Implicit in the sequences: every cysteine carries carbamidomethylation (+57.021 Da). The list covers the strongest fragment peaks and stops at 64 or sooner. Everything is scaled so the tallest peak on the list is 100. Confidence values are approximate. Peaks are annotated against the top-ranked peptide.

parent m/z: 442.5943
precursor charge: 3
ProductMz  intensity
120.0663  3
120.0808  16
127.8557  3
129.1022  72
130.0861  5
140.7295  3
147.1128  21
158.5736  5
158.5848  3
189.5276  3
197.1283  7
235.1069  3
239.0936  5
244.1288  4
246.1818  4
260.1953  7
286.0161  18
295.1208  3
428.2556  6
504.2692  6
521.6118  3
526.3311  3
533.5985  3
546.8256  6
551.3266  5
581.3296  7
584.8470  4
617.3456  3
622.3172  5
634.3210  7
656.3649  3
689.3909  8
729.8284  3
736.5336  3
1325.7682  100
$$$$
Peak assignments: 129.1022 (y1-H2O) | 130.0861 (y1-NH3) | 147.1128 (y1) | 197.1283 (a2) | 246.1818 (y2) | 504.2692 (y4) | 551.3266 (y9^2) | 581.3296 (b5) | 617.3456 (y5) | 1325.7682 (precursor)
Best match: [Gln->pyro-Glu]-QIDKIKLEEVK
ID confidence: confident, 99%
Could also be: none found
Modified residues: cyclisation to pyroglutamate on the N-terminus; Chemical formula: C60H104N14O19; Calculated mass: 1324.7602 Da; Share of listed intensity explained: 64%; Bonds covered: 6 of 10; Source protein: Probable ATP-binding protein YbiT (ybiT, P0A9U5); Location: 288-298; Residues the ladder does not order: Q1-I2, D3-I5

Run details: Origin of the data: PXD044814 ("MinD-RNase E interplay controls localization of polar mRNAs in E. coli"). Source organism: Escherichia coli. Minicells purified and lysed; anti-GFP pull-down of MS2-GFP-bound mRNA-protein complexes; on-bead trypsin digestion, C18 stage tips; nano-UPLC (Easy-nLC1000) 240-min gradient on Q Exactive Plus, HCD; MaxQuant/Perseus analysis. The sample: strain: chi1488 (minicell-producing); material: minicells (cell poles); extract: anti-GFP pull-down of MS2-GFP-bound RNA, on-bead tryptic digest. Protein digestion was performed with trypsin. Data were collected on Q Exactive Plus. Multiply charged fragments may be listed at their singly charged m/z, since the data were charge-deconvoluted.